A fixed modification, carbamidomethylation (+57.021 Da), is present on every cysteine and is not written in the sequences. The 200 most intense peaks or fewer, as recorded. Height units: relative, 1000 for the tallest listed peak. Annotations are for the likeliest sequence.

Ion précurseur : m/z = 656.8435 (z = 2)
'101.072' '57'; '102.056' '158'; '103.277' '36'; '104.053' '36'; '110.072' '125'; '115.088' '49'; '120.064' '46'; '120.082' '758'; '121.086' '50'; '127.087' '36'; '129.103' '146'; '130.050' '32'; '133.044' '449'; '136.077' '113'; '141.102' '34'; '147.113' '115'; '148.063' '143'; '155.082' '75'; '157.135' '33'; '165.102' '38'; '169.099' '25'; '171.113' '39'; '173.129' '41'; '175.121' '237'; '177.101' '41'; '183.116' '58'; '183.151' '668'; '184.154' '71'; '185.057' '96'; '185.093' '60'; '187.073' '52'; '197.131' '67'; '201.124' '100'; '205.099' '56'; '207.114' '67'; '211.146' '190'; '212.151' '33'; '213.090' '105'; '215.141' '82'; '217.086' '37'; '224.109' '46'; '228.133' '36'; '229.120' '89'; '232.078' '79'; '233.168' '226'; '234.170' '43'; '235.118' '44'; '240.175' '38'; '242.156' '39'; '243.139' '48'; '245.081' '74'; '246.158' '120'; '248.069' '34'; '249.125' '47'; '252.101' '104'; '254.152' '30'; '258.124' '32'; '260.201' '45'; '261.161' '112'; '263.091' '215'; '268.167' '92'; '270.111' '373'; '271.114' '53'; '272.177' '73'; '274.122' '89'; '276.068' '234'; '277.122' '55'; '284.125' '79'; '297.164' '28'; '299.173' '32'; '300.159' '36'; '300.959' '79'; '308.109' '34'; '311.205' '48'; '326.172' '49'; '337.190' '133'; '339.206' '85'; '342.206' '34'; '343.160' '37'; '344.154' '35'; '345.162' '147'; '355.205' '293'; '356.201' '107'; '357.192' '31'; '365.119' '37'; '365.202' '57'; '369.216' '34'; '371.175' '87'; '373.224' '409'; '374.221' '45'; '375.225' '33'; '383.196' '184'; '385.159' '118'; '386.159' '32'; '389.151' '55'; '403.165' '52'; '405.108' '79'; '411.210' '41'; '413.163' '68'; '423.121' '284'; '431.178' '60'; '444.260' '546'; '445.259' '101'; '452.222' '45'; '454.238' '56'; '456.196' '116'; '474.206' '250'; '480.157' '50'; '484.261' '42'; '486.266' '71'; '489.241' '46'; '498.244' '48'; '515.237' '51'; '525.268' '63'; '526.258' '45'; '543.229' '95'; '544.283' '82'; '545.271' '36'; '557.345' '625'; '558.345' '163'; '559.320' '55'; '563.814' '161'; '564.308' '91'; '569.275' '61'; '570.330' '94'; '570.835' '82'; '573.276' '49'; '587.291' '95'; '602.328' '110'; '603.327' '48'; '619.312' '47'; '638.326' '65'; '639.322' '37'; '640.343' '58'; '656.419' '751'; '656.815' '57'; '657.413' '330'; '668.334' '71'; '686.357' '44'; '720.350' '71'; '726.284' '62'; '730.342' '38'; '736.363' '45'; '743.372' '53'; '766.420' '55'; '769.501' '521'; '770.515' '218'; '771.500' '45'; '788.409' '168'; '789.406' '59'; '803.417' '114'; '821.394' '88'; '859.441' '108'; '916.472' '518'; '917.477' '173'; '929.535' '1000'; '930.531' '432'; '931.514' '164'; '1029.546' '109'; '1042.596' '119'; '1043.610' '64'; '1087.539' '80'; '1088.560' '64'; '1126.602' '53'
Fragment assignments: y1 +R 175.121, y2 +A 246.158, y4 +QD 489.241, y5 +L 602.328, y6 +W 788.409, y7 +A 859.441, y8 +G 916.472, y9 +L 1029.546, y10 +P 1126.602, y10 2+ 563.814, b2 +AD 187.073, b3 +P 284.125, b5 +LG 454.238, b6 +A 525.268, y3-NH3 344.154, Imm-Q 101.072, y5 13C 603.327, y6 13C 789.406, y8 13C 917.477
Likeliest peptide: ADPLGAWLQDAR (90%)
Modified residues: none
Calculated mass: 1311.6571 Da
Precursor error: +11.6 ppm
Explained intensity: 12%
Backbone bonds with an ion: 9 of 11
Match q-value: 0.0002
Source protein: Plectin (PLEC, Q15149)
Location: 1353-1364
Organism: Homo sapiens
Cleavage: one end was not made by the enzyme

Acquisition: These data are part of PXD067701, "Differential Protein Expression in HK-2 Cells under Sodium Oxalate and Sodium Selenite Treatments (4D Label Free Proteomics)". organism=Homo sapiens. Human proximal tubular HK-2 cells were exposed to sodium oxalate (with sodium selenite also studied) to investigate oxalate-induced injury and ferroptosis by label-free proteomics. These runs hold untreated HK-2 cells and sodium oxalate-treated cells, three replicates each. Conditions of this sample: strain: HK-2; material: cells. enzyme=trypsin. The instrument was Q Exactive, and the fragmentation method was HCD.